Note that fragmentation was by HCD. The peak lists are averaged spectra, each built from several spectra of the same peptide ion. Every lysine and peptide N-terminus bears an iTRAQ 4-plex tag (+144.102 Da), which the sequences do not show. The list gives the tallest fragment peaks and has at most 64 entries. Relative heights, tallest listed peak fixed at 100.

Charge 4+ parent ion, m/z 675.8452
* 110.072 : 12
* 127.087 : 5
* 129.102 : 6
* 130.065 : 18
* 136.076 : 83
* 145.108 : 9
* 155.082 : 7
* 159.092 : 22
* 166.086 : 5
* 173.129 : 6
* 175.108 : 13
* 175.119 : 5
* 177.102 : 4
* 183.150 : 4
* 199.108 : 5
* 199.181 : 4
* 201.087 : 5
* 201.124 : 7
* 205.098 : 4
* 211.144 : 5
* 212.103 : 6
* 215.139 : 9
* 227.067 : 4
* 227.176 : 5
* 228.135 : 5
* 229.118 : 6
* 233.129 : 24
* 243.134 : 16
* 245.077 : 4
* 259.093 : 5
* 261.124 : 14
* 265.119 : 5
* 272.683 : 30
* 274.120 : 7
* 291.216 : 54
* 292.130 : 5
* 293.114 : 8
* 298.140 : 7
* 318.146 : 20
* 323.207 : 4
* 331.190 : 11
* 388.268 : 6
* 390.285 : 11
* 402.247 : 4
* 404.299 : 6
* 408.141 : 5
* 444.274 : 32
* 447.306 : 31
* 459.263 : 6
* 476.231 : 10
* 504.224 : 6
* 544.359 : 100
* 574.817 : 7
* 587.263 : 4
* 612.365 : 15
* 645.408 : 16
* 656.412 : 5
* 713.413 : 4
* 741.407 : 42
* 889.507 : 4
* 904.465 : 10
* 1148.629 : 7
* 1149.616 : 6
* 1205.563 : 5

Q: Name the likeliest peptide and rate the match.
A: WLPAEYEDGFSLPYGWTPGVK [0.99]

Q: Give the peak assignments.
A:
mz,ion
544.359,y(4)
136.076,immonium Y
291.216,y(1)
741.407,b(5)
444.274,b(2)
447.306,y(3)
272.683,y(4)++
233.129,internal PY-CO
159.092,immonium W
318.146,internal PYG
645.408,y(5)
612.365,b(4)
261.124,internal PY
390.285,y(2)
331.190,b(1)
904.465,b(6)
145.108,whole tag
293.114,internal EY
298.140,internal PAE
201.124,internal SL
1148.629,y(9)
155.082,internal PG
274.120,internal GFS-H2O
574.817,y(9)++
504.224,internal PYGW
1149.616,y(9) isotope
173.129,internal SL-CO
127.087,internal PG-CO
265.119,internal EY-CO
211.144,internal LP
1205.563,b(9)
408.141,internal YED
199.108,internal TP
292.130,internal GFS
201.087,internal AE
183.150,internal LP-CO
323.207,y(5)++
177.102,internal GF-CO
205.098,internal GF
245.077,internal ED
227.067,internal ED-H2O
713.413,a(5)

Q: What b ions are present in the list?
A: b1, b2, b4, b5, b6 and b9.

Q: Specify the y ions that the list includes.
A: y1, y2, y3, y4, y5 and y9.

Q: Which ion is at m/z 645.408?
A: At m/z 645.408 the ion is y(5), which denotes the last 5 residues (TPGVK), charge 1+.